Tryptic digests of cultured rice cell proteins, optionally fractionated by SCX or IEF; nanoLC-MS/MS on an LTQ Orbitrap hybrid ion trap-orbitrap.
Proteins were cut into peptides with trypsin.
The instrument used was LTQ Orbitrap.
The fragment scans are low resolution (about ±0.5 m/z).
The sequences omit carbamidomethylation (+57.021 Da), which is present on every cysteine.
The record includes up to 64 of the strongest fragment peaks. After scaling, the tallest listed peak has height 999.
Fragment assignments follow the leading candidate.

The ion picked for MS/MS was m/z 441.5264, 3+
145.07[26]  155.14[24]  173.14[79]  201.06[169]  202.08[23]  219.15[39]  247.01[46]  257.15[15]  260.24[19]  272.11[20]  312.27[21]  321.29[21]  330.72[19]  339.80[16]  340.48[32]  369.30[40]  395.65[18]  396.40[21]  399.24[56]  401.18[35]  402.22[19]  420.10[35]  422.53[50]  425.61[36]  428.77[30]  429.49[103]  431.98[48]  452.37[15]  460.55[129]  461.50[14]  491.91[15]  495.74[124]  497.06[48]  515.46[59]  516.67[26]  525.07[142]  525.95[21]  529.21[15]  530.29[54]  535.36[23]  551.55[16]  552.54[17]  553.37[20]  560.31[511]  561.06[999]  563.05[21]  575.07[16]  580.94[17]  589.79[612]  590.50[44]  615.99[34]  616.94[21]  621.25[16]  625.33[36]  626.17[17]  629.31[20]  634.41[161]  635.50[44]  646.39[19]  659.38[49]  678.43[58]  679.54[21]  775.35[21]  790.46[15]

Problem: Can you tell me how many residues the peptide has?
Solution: Residues: 12.

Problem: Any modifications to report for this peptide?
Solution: Nope.

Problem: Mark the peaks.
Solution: 312.27 [y2]; 399.24 [y3]; 530.29 [y4]; 659.38 [y5]; 495.74 [y8²⁺]; 561.06 [y9²⁺]; 589.79 [y10²⁺]; 145.07 [b2]; 420.10 [b5]

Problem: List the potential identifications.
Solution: GSGMSIMEMSHR
How sure: 99%
Close rivals: none

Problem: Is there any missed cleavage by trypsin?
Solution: No, none.

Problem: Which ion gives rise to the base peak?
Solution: m/z 561.06 represents y9²⁺, namely the last 9 residues (MSIMEMSHR), charge 2+.